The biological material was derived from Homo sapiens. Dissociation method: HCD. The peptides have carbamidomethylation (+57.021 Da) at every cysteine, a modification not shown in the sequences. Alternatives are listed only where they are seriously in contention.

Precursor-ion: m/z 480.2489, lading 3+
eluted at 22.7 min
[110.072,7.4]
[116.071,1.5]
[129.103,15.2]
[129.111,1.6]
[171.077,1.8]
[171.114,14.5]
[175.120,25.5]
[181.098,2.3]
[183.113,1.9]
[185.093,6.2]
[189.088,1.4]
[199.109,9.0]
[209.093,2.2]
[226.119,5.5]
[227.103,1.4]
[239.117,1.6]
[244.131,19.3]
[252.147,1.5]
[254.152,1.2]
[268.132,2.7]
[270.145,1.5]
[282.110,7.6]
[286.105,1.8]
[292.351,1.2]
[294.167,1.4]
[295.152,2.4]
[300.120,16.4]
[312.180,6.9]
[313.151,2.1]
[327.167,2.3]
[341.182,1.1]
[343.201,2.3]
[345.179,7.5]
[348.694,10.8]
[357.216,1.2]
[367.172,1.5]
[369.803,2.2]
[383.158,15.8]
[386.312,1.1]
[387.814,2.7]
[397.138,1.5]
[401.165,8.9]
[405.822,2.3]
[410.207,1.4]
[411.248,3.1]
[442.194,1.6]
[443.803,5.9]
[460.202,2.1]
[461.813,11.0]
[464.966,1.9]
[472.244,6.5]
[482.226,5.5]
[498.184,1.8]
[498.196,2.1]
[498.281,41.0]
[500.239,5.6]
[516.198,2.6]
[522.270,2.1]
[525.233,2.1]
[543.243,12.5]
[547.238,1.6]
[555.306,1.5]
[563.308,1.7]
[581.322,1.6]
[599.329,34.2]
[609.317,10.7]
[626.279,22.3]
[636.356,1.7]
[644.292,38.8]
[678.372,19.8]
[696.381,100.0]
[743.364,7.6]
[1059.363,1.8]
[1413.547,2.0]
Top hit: KDPSDTVPTSVHR (confidence 99%)
Molecular formula: C60H99N19O22
Matched intensity: 75%
Cleavages seen: 10 of 12
Taxon: Homo sapiens
Order not fixed by the main ion series: K1-D2, S4-D5
Annotated peaks: 175.12: y1 | 312.18: y2 | 411.25: y3 | 498.28: y4 | 599.33: y5 | 696.38: y6 | 348.69: y6(2+) | 244.13: b2 | 341.18: b3 | 543.24: b5 | 644.29: b6 | 743.36: b7 | 294.17: y2-H2O | 295.15: y2-NH3 | 581.32: y5-H2O | 678.37: y6-H2O | 226.12: b2-H2O | 227.10: b2-NH3 | 410.21: b4-H2O | 525.23: b5-H2O | 626.28: b6-H2O | 171.08: int. TS-H2O | 171.11: int. PT-CO | 181.10: int. PT-H2O | 185.09: int. PS | 189.09: int. TS | 199.11: int. PT | 282.11: int. DPS-H2O | 300.12: int. DPS | 500.24: int. PSDTV | 522.27: int. PTSVH | 110.07: H immonium